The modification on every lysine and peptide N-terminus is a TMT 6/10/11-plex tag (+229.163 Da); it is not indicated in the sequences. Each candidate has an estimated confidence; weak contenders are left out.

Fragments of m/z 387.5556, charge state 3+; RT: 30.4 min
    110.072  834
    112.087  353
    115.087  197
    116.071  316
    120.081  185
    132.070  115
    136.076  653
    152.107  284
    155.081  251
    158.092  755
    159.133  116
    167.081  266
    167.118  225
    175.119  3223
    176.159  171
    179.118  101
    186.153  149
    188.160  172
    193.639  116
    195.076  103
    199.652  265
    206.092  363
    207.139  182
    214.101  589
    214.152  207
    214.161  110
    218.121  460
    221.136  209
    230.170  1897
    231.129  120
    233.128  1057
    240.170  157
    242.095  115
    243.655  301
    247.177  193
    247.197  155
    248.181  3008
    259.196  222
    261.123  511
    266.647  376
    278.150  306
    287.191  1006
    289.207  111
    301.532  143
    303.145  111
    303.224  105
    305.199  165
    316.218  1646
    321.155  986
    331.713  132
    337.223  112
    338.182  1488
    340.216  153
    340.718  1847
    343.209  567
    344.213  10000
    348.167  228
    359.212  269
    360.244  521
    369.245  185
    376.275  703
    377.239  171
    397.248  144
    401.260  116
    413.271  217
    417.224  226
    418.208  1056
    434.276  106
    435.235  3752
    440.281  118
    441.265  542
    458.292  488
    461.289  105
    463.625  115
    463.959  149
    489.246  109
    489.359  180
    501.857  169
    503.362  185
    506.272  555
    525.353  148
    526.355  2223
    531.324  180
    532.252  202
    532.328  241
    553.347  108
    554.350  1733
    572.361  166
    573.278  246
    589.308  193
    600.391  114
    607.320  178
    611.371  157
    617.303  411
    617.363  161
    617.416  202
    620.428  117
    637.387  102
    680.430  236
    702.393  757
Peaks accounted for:
| m/z | ion |
|---|---|
| 175.119 | y1 +R |
| 338.182 | y2 +Y |
| 435.235 | y3 +P |
| 218.121 | y3^2 |
| 506.272 | y4 +A |
| 607.320 | y5 +T |
| 287.191 | b1 +G |
| 344.213 | b2 +G |
| 441.265 | b3 +P |
| 554.350 | b4 +L |
| 158.092 | y1-17 |
| 321.155 | y2-17 |
| 417.224 | y3-18 |
| 418.208 | y3-17 |
| 489.246 | y4-17 |
| 589.308 | y5-18 |
| 702.393 | y6-18 |
| 637.387 | b5-18 |
| 259.196 | a1 |
| 316.218 | a2 |
| 413.271 | a3 |
| 526.355 | a4 |
| 155.081 | GP internal |
| 233.128 | PY-28 internal |
| 261.123 | PY internal |
| 112.087 | immonium R-17 |
| 136.076 | immonium Y |
| 230.170 | tag ion |
Peptide candidates:
- GGPLTAPYR: 99%
Modifications: only the fixed ones; Molecular formula: C50[13C]4H86N13[15N]O14; Calculated mass: 1159.6552 Da; Error: -8.8 ppm; Bonds covered: 8 of 8; Neutral mass: 1159.645 Da; Order not fixed by the main ion series: none

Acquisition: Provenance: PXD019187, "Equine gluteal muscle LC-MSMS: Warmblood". organism=Equus caballus. The study asks which molecular changes drive myofibrillar myopathy (MFM) in Warmblood horses. Gluteus medius biopsies from 5 MFM and 4 control Warmblood horses were profiled by TMT10 quantitative proteomics alongside a separate mRNA-seq dataset. Sample details: strain: Warmblood; material: gluteus medius muscle; mixed groups: myofibrillar myopathy and control horses in one TMT10 set; extract: RIPA buffer protein extract, tryptic peptides. Digest: trypsin. Recorded on Q Exactive HF.